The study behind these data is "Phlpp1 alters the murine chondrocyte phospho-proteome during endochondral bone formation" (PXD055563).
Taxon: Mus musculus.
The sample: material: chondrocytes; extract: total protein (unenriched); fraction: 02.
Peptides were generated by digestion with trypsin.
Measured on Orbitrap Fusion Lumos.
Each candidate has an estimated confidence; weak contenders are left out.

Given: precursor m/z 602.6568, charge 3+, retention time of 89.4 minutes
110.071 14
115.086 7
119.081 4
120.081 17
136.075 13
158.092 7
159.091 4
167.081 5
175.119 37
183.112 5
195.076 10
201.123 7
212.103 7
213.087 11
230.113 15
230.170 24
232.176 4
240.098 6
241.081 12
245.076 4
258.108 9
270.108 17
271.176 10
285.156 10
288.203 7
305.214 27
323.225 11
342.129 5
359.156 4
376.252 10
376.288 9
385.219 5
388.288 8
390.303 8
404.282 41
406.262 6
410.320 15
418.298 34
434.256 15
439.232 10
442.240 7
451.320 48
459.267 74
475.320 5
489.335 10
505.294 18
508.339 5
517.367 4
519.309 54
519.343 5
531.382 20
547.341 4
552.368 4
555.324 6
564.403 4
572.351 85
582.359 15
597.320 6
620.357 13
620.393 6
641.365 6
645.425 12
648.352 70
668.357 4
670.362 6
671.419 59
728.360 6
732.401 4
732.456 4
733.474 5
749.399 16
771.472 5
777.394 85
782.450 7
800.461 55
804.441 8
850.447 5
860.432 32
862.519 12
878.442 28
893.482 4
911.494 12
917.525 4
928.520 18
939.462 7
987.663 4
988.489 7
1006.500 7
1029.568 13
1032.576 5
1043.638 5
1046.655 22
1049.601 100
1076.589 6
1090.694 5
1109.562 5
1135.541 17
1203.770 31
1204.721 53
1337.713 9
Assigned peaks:
- y1 +R, 175.119
- y2 +L, 288.203
- y4 +GN, 459.267
- y5 +L, 572.351
- y6 +V, 671.419
- y7 +E, 800.461
- y8 +Q, 928.520
- y9 +T, 1029.568
- b1 +[+304.2071]-V, 404.282
- b2 +D, 519.309
- b3 +E, 648.352
- b4 +E, 777.394
- b5 +T, 878.442
- b6 +Q, 1006.500
- b7 +E, 1135.541
- y1-NH3, 158.092
- y2-NH3, 271.176
- y3-NH3, 385.219
- y4-NH3, 442.240
- y5-NH3, 555.324
- y7-H2O, 782.450
- y8-NH3, 911.494
- b5-H2O, 860.432
- b6-H2O, 988.489
- a1, 376.288
- a3, 620.357
- a4, 749.399
- a5, 850.447
- internal-TQ-H2O, 212.103
- internal-TQ, 230.113
- internal-QE-H2O, 240.098
- internal-DE, 245.076
- internal-QE, 258.108
- internal-LGN, 285.156
- internal-ETQ, 359.156
- intact tag, 305.214
Possible sequences: {"[+304.2071]-VDEETQEVLGNLR": "confident"}
Calculated monoisotopic mass: 1804.9491 Da | Mass error: -0.3 ppm | Cleavages seen: 11 of 12 | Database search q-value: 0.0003 | Protein match: 45 kDa calcium-binding protein (Sdf4, Q61112) | Order taken from the database: G10-N11